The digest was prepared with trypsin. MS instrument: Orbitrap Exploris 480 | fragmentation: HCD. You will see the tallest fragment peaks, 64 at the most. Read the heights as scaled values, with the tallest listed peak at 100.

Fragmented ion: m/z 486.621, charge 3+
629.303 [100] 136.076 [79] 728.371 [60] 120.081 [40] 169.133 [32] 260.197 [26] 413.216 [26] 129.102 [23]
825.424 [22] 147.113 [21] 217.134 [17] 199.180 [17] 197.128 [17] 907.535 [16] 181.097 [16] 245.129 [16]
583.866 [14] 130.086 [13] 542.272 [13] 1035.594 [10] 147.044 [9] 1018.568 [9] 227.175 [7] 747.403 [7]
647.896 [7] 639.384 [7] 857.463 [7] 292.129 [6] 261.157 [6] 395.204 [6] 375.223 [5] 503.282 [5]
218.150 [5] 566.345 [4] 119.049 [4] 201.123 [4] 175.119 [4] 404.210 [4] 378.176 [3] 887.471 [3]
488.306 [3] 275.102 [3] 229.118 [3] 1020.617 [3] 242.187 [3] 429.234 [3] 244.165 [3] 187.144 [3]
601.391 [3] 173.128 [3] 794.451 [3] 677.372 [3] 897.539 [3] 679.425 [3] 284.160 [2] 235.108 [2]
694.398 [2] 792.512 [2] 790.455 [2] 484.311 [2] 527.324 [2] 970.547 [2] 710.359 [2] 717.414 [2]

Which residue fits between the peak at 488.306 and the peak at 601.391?
The spacing comes out at 113.085. That corresponds to leucine or isoleucine (L/I), residue mass 113.084.

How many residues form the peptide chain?
12 amino acid residues.

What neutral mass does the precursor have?
Computed: 1456.841 Da. Method: (m/z − 1.00728) × 3.

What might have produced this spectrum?
YQLRPAQIIDLK, probability 0.99

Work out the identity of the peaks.
y1-H2O (129.102); y1-NH3 (130.086); imm(Y) (136.076); y1 (147.113); y2-H2O (242.187); y2 (260.197); b2-NH3 (275.102); b2 (292.129); y3 (375.223); b7 2+ (429.234); y4 (488.306); y9 2+ (527.324); y10 2+ (583.866); y5 (601.391); y11-NH3 2+ (639.384); y11 2+ (647.896); b7 (857.463); y8 (897.539); b8 (970.547)
Probably co-isolated: FPVSFYGR [z=2] - y1 (175.119); b2 (245.129); y3 (395.204); y4 (542.272); y5 (629.303); y6 (728.371); y7 (825.424)